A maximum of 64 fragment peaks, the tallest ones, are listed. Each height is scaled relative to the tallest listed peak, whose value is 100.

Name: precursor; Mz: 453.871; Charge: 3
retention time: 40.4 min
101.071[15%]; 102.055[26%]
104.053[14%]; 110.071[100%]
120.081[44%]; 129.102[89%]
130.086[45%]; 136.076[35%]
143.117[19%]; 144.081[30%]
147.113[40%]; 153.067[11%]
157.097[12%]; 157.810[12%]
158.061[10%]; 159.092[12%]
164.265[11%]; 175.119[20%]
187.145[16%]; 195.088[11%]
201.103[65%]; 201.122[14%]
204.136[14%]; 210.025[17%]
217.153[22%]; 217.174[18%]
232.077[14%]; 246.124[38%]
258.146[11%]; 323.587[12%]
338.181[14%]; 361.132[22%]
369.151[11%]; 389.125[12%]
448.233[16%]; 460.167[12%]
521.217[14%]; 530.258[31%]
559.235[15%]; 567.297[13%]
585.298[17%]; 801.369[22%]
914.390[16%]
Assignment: [Acetyl]-WC[Carbamidomethyl]AVSEHEATK - high, 90%
Chemical formula: C58H86N16O20S | Calculated mass: 1358.5925 Da | Explained intensity: 54% | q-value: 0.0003 | Source protein: Serotransferrin (TF, P02787) | Protein positions: 27-37 | Protein's organism: Homo sapiens | Measured neutral mass: 1358.591 Da
What each peak is:
110.07: Imm-H
129.10: y1-H2O
201.10: a1
130.09: y1-NH3
147.11: y1
102.06: Imm-E
801.37: y7
361.13: a2
585.30: y5
448.23: y4
559.24: b4
232.08: int. C[Carbamidomethyl]A
521.22: b8++
567.30: y5-H2O
460.17: b3
159.09: Imm-W
389.13: b2
258.15: int. AVS

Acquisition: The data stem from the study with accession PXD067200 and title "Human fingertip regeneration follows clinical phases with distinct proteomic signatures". Sampled organism(s): Homo sapiens. The sample: material: wound fluid; clinical group: fingertip amputation wound; treatment: silicone finger cap. Digested with trypsin. Spectra from Q Exactive HF.